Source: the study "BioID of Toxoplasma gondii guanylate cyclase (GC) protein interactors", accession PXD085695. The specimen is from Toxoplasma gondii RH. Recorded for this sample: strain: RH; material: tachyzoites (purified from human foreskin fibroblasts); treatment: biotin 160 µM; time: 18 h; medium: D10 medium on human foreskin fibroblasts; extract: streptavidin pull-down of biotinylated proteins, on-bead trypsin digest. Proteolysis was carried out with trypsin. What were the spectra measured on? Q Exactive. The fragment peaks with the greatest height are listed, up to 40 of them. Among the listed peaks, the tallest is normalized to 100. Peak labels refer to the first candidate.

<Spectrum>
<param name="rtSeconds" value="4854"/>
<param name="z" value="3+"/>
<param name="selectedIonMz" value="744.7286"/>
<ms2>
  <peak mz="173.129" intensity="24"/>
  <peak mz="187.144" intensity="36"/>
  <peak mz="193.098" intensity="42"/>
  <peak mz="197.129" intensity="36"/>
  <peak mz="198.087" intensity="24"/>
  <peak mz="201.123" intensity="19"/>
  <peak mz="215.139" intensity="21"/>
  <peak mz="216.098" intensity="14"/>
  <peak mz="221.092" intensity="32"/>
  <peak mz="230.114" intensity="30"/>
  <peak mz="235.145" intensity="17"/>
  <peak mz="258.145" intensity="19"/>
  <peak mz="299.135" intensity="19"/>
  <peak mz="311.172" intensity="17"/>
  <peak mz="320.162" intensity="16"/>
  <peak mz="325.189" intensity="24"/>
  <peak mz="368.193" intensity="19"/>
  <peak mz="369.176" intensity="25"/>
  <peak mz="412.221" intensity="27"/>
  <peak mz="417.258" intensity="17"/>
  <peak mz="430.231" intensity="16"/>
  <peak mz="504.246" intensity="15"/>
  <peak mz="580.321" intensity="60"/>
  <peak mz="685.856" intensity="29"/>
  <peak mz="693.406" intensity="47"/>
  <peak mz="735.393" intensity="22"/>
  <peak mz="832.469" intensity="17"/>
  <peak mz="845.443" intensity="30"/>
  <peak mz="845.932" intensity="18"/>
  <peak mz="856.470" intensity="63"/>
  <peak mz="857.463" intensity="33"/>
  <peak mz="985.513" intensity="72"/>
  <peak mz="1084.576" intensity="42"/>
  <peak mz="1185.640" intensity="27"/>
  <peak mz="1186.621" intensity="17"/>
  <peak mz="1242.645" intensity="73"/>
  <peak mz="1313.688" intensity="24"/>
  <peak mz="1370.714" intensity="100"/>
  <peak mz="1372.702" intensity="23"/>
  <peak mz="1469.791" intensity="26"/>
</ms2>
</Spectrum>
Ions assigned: y3 +NRK (417.258) | y4 +Y (580.321) | y5 +L (693.406) | y6 +Y (856.470) | y7 +E (985.513) | y8 +V (1084.576) | y9 +T (1185.640) | y10 +G (1242.645) | y11 +A (1313.688) | y12 +G (1370.714) | y12++ (685.856) | y13 +V (1469.791) | y13++ (735.393) | y15++ +GY (845.443) | b2 +LT (215.139) | b4 +QS (430.231) | b2-H2O (197.129) | b3-H2O (325.189) | b4-H2O (412.221) | a2 (187.144) | int. SL-CO (173.129) | int. GY-CO (193.098) | int. QS-H2O (198.087) | int. SL (201.123) | int. QS (216.098) | int. GY (221.092) | int. TQ (230.114) | int. SLG (258.145) | int. GYV (320.162)
Suggested sequence: LTQSLGYVGAGTVEYLYNRK, probability 99%
Formula: C101H158N26O31 | Precursor error: +2.4 ppm | Intensity explained: 82% | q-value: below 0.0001